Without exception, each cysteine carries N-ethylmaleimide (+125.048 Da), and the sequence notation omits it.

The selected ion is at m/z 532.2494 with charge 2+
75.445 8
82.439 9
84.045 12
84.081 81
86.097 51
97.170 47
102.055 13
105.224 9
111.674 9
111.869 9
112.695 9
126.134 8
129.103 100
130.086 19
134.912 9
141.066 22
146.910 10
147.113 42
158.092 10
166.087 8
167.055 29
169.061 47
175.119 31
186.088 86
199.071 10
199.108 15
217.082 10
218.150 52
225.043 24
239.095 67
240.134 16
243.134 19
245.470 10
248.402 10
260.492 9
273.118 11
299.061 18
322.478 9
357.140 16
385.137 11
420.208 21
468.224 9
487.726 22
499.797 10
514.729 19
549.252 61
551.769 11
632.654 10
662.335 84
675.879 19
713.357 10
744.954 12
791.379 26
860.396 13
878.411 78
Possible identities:
#1 ANSELESDAK, 0.99
PTMs: none
Molecular formula: C42H70N12O20
Theoretical neutral mass: 1062.4829 Da
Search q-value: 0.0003
Observed mass: 1062.484 Da
Matched peaks: {"84.045": "Imm-E-H2O", "84.081": "Imm-K-NH3", "86.097": "Imm-L/I", "102.055": "Imm-E", "129.103": "y1-H2O", "130.086": "y1-NH3", "147.113": "y1", "158.092": "a2", "169.061": "b2-NH3", "186.088": "b2", "199.071": "int(SE-H2O)", "217.082": "int(SE)", "218.150": "y2", "243.134": "int(EL)", "273.118": "b3", "385.137": "b4-NH3", "420.208": "y4", "487.726": "y9-H2O++", "549.252": "y5", "662.335": "y6", "791.379": "y7", "860.396": "y8-H2O", "878.411": "y8"}

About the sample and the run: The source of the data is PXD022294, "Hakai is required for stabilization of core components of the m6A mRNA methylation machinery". Species sampled: Drosophila melanogaster. Sample details: strain: S2R+; material: cells; genotype: control knockdown (lacZ dsRNA). Proteolytic enzyme: trypsin. How were the spectra acquired? On Q Exactive Plus, using HCD.